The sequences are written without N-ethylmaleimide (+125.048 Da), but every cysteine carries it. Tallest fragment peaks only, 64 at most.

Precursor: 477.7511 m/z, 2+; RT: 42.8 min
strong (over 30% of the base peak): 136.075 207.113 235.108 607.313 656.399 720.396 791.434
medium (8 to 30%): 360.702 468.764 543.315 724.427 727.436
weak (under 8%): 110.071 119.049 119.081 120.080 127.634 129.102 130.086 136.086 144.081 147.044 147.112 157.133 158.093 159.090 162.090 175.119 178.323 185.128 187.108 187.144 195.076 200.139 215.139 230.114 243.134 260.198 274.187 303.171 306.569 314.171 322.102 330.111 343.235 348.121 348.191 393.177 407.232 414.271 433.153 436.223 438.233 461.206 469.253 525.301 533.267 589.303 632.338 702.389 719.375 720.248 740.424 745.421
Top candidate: YAIEAM(+15.99)LK, probability 0.99
Mods: oxidation on M6
Chemical formula: C43H71N9O13S
Monoisotopic mass: 953.4892 Da
Precursor error: -1.6 ppm
Backbone bonds with an ion: 6 of 7
Identified fragments: {"y1-18": 129.102, "y1-17": 130.086, "imm. Y": 136.075, "y1": 147.112, "internal AI-28": 157.133, "internal AI": 185.128, "a2": 207.113, "internal IE-28": 215.139, "b2": 235.108, "internal IE": 243.134, "y2": 260.198, "internal AIE": 314.171, "internal EAM(+15.99)-18": 330.111, "y3-64": 343.235, "internal EAM(+15.99)": 348.121, "b3": 348.191, "y6^2+": 360.702, "y3": 407.232, "y4-64": 414.271, "internal IEAM(+15.99)": 461.206, "y5-64": 543.315, "y5-18": 589.303, "y5": 607.313, "y6-64": 656.399, "y6-18": 702.389, "y6": 720.396, "y7-64": 727.436, "y7": 791.434}

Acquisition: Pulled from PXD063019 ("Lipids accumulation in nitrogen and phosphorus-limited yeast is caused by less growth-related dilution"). Organisms in this study: Yarrowia lipolytica and Rhodotorula toruloides. The sample: strain: IFO0880; material: cells; method: label-free data-dependent acquisition, Orbitrap Fusion Lumos. Digestion of the proteins employed trypsin. Tandem mass spectra were obtained by HCD.